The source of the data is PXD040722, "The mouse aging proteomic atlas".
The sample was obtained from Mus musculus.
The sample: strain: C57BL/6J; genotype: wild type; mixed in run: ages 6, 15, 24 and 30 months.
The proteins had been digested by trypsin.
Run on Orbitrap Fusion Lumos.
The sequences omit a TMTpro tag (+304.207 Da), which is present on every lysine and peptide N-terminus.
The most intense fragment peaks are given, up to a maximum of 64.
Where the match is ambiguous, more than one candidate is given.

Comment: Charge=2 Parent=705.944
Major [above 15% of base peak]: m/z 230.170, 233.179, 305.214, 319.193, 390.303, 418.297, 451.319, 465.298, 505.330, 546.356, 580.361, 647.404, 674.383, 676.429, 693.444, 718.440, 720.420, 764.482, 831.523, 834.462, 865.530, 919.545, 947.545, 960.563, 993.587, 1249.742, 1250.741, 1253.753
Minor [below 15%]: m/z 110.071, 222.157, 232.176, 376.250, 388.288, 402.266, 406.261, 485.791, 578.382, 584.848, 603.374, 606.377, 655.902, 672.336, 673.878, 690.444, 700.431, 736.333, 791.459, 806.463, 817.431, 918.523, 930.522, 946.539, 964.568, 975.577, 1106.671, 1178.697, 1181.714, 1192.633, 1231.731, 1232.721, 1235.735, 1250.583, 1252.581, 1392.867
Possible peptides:
1. LQTALEK: 65%
2. LQTAIEK: 30%
Measured neutral mass: 1409.873 Da
Interpreted peaks for the leading candidate: 305.214 is cleaved tag, 390.303 is a1, 418.297 is b1, 451.319 is y1, 546.356 is b2, 580.361 is y2, 647.404 is b3, 690.444 is a4, 693.444 is y3, 700.431 is b4-H2O, 718.440 is b4, 764.482 is y4, 831.523 is b5, 865.530 is y5, 960.563 is b6, 975.577 is y6-H2O, 993.587 is y6